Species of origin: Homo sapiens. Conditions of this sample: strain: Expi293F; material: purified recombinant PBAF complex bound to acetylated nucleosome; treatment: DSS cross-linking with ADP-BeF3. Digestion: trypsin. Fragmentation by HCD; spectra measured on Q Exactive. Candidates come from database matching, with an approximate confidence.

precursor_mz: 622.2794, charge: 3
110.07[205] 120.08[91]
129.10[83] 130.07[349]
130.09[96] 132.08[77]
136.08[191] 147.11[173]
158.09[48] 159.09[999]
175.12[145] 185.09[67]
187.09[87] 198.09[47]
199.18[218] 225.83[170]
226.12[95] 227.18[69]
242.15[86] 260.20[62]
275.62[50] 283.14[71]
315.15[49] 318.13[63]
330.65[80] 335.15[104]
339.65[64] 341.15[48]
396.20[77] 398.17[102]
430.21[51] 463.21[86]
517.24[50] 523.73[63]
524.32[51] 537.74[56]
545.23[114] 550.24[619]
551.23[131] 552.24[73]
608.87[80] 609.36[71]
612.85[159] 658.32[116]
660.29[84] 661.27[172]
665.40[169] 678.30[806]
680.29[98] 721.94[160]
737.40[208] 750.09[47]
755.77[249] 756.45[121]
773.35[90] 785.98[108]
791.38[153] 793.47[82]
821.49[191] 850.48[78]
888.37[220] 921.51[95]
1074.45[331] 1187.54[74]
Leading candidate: DPQGFIN[Deamidated]DWLQSQC[Carbamidomethyl]R (very strong)
Precursor mass error: -2.5 ppm; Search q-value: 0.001; Organism: Homo sapiens; Neutral mass: 1863.816 Da; Residues the ladder does not order: D1-Q3
Identified fragments:
175.12  y1+ +R
335.15  y2+ +C[Carbamidomethyl]
463.21  y3+ +Q
550.24  y4+ +S
275.62  y4++
678.30  y5+ +Q
339.65  y5++
791.38  y6+ +L
396.20  y6++
341.15  b3+ +DPQ
398.17  b4+ +G
545.23  b5+ +F
658.32  b6+ +I
773.35  b7+ +N[Deamidated]
888.37  b8+ +D
1074.45  b9+ +W
1187.54  b10+ +L
158.09  y1-NH3+
318.13  y2-NH3+
660.29  y5-H2O+
661.27  y5-NH3+
330.65  y5-H2O++
537.74  y8-H2O++
185.09  a2+
517.24  a5+
226.12  int PQ
242.15  int LQ
283.14  int PQG
430.21  int PQGF
120.08  immonium F
159.09  immonium W